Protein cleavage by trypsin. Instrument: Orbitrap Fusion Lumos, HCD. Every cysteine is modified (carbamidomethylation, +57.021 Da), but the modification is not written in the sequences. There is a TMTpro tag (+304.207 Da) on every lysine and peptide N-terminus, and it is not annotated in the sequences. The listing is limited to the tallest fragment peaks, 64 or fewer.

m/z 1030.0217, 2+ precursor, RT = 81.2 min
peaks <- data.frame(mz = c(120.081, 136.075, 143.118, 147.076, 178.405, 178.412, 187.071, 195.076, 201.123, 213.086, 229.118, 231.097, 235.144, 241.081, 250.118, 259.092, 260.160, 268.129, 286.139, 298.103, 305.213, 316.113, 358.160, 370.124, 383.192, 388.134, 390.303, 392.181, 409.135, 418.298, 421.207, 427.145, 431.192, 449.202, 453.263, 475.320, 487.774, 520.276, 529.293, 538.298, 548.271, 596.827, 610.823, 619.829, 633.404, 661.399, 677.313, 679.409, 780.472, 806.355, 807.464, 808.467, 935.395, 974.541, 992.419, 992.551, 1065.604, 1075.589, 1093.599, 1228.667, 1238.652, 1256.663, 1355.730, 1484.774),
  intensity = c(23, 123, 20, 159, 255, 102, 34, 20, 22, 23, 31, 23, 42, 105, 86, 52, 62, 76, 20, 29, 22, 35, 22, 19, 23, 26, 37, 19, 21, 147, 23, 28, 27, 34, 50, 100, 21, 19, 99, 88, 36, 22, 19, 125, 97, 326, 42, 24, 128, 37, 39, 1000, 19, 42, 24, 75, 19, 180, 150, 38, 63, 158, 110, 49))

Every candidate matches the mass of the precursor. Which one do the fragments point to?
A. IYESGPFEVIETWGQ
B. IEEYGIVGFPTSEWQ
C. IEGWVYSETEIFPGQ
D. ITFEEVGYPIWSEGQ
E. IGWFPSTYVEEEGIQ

Which one? E, IGWFPSTYVEEEGIQ. The matched b and y ions number 2 for A, 2 for B, 2 for C, 2 for D and 11 for E.

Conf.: firm, 99%
Labelled peaks: 120.081 imm. F | 136.075 imm. Y | 147.076 y1 | 187.071 int(EG) | 201.123 int(VE-28) | 229.118 int(VE) | 231.097 int(EE-28) | 241.081 int(EE-18) | 259.092 int(EE) | 260.160 y2 | 268.129 int(PST-18) | 286.139 int(PST) | 298.103 int(EEG-18) | 305.213 whole tag | 316.113 int(EEG) | 358.160 int(VEE) | 370.124 int(EEE-18) | 388.134 int(EEE) | 390.303 a1 | 392.181 int(YVE) | 418.298 b1 | 449.202 int(PSTY) | 475.320 b2 | 548.271 int(PSTYV) | 633.404 a3 | 661.399 b3 | 677.313 int(PSTYVE) | 780.472 a4 | 808.467 b4 | 974.541 b6-18 | 992.551 b6 | 1065.604 a7 | 1075.589 b7-18 | 1093.599 b7 | 1228.667 a8 | 1238.652 b8-18 | 1256.663 b8 | 1355.730 b9 | 1484.774 b10